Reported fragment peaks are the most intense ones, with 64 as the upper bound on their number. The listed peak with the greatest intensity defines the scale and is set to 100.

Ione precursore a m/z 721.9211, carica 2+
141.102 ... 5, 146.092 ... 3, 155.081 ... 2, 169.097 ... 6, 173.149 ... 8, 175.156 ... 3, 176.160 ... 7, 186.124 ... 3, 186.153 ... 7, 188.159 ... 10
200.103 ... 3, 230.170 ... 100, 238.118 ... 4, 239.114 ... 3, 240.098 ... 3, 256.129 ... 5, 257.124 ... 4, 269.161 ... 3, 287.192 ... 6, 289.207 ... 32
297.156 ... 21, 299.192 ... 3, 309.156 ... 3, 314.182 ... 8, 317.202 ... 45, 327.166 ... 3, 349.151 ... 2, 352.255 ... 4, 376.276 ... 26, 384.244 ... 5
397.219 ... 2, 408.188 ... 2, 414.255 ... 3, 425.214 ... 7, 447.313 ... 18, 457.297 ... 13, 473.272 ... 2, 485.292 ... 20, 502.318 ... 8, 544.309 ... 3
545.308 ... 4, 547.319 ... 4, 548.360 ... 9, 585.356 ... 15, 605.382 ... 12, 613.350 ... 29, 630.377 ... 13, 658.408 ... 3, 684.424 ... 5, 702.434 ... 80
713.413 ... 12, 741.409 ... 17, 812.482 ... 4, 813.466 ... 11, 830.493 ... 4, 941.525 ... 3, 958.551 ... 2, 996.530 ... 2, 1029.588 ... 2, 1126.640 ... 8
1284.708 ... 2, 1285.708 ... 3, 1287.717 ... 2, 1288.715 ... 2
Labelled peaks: 141.102 int(PA-CO), 155.081 int(PG), 169.097 int(PA), 200.103 int(AQ), 230.170 intact tag, 238.118 int(PGT-H2O), 256.129 int(PGT), 257.124 int(QQ), 289.207 a1, 297.156 int(PAQ), 317.202 b1, 327.166 int(PGTA), 376.276 y1, 414.255 b2, 425.214 int(PAQQ), 447.313 y2, 457.297 a3, 485.292 b3, 548.360 y3, 585.356 a4, 605.382 y4, 613.350 b4, 684.424 y5-H2O, 702.434 y5, 713.413 prec-NH3++, 741.409 b5, 812.482 y6-H2O, 813.466 y6-NH3, 830.493 y6, 941.525 y7-NH3, 958.551 y7, 996.530 b8, 1029.588 y8, 1126.640 y9
Best match: [+229.1629]-SPAQQPGTAK[+229.1629]
Confidence in the match: 0.99
Elemental formula: C57[13C]8H109N15[15N]2O19; Explained intensity: 80%; Cleavages seen: 9 of 9; Observed mass: 1441.828 Da

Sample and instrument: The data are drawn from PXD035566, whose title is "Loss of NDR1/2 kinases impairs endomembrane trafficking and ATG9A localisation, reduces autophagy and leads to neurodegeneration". Material from Mus musculus was analysed. Proteins were digested with trypsin. Acquisition details: instrument Orbitrap Eclipse, fragmentation HCD.